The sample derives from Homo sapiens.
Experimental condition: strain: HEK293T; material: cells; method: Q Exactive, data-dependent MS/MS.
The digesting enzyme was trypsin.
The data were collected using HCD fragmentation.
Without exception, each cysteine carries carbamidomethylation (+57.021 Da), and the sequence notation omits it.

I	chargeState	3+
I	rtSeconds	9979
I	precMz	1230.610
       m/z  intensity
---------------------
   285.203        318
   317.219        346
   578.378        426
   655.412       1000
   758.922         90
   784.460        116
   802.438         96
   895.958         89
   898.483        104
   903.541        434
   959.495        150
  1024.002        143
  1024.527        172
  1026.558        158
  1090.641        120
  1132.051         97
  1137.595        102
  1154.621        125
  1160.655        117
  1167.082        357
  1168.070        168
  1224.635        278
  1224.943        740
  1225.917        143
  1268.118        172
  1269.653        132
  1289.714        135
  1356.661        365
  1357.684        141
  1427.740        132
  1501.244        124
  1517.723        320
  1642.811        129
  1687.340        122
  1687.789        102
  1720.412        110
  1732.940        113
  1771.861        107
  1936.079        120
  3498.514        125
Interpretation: RKPPVPLDWAEVQSQGEETNASDQQNEPQLGLK with an M+1 precursor
Est. probability: 0.90
Mods: none; Backbone bonds with an ion: 18 of 32; Observed mass: 3688.808 Da (M+1 peak); Order taken from the database: R1-K2, P3-V5, P6-D8, W9-A10, V12-Q13, Q15-E17, T19-N20, P28-L30, G31-K33
Ion assignments: y6 (655.412); b8 (903.541); b5 (578.378); y12 (1356.661); b21 2+ (1167.082); y3 (317.219); b27 2+ (1517.723); b2 (285.203); b23 2+ (1268.118); y9 (1026.558); b17 2+ (959.495); b18 2+ (1024.002); b11 (1289.714); y13 (1427.740); y11 (1269.653); y15 (1642.811); y10 (1154.621); b10 (1160.655); y7 (784.460); y16 (1771.861); y8 (898.483); y10-NH3 (1137.595); b14 2+ (802.438); b13 2+ (758.922)